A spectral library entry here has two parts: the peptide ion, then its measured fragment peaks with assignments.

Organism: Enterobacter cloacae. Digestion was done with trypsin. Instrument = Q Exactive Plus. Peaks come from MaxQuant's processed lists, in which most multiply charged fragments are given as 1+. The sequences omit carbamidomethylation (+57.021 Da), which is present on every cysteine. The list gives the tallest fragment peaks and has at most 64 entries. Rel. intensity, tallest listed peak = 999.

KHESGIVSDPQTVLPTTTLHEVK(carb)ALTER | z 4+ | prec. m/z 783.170
219.113/63
226.119/154 "internal-PQ"
245.078/53
263.104/56
263.140/140
274.104/67 "internal-ESG"
309.157/122 "internal-PQT-H2O"
327.168/56 "internal-PQT"
334.142/56
421.176/61
477.239/52 "b9^2"
547.307/50
589.332/60 "y5"
634.303/69
641.339/49
652.336/160 "b6"
720.394/129
720.741/48
726.407/49 "y19^3"
745.387/80
746.393/153 "b14^2"
749.918/49
751.411/85 "b7"
760.445/53 "y6"
771.442/85
780.422/59
811.441/94 "y14-NH3^2"
825.372/54
838.447/52 "b8"
859.485/71
863.514/50
867.979/59 "y15-NH3^2"
871.504/67
935.459/123 "b9-H2O"
946.523/61
953.472/622 "b9"
955.514/188 "y26^3"
956.028/82
988.544/73 "y8"
1014.046/51
1033.469/363
1050.534/57 "b10"
1083.577/94
1125.611/87 "y9"
1146.560/179
1261.617/264 "b12-H2O"
1279.637/185 "b12"
1332.697/57
1338.729/58
1338.741/75
1360.687/227 "b13-H2O"
1378.704/163 "b13"
1580.869/132
1595.880/984
1622.855/174
1638.886/999 "y14"
1693.947/113
1708.960/332
1751.970/342 "y15"
1780.990/258
1851.039/102 "y16"
1952.091/125 "y17"
2025.054/299
2117.174/117
Confidence: 0.85